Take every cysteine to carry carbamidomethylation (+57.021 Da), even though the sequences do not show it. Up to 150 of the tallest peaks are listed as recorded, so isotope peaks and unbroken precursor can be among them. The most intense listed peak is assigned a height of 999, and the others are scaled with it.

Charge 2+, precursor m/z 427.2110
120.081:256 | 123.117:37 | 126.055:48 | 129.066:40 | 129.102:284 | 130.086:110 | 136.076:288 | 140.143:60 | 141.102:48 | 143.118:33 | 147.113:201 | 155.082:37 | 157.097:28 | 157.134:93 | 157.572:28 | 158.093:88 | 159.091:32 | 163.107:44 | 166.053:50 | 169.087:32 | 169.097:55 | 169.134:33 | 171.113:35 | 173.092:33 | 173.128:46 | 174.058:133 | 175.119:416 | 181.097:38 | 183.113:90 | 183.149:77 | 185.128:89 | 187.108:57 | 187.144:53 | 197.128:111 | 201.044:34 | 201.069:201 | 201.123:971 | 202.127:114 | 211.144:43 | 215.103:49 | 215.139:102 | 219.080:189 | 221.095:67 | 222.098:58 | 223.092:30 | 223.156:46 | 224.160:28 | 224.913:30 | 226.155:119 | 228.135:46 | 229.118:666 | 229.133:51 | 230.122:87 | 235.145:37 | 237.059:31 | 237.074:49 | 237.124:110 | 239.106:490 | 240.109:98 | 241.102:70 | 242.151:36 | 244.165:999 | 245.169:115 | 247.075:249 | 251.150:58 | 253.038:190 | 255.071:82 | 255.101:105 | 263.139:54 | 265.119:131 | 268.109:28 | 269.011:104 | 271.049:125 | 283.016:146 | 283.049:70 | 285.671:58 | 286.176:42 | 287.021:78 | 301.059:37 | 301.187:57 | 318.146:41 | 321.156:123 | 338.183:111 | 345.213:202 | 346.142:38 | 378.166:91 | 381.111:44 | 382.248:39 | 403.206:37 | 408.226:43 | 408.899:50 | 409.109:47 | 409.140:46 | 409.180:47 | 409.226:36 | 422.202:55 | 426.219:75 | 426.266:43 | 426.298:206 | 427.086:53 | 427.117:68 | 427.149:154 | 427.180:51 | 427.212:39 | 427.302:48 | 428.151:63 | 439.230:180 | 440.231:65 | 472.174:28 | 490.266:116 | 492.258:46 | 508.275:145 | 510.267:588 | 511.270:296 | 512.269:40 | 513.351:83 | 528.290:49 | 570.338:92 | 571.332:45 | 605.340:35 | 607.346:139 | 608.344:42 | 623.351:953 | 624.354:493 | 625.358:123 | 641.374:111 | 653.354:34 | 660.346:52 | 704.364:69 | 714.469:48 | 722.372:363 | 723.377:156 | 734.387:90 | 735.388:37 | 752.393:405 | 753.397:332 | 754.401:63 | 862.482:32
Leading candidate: MDVYTPK (confident)
Formula: C38H60N8O12S | Precursor mass error: +2.7 ppm | Explained intensity: 24% | Cleavages seen: 6 of 6 | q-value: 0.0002 | Taxon: Homo sapiens | Observed mass: 852.407 Da | Peptide ends: one end was not made by the enzyme | Order not shown by the fragments: none
Annotation:
y2	244.165
y6	722.372
imm Y	136.076
y1-18	129.102
b2	247.075
y3	345.213
y1	147.113
a2	219.080
y6 13C	723.377
y4	508.275
y5	607.346
y2-18	226.155
y4-18	490.266
y2 13C	245.169
y1-17	130.086
int. DVY	378.166
y6-18	704.364
y5 13C	608.344
a3	318.146
parent^2	427.212
b3	346.142

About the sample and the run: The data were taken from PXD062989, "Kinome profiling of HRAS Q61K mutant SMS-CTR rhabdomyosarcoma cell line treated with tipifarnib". This one is from Homo sapiens. Recorded for this sample: strain: SMS-CTR; material: rhabdomyosarcoma cell line; genotype: HRAS Q61K mutant; extract: multiplexed kinase inhibitor bead enrichment. Protein cleavage by trypsin. Fragmentation by HCD; spectra measured on Q Exactive HF.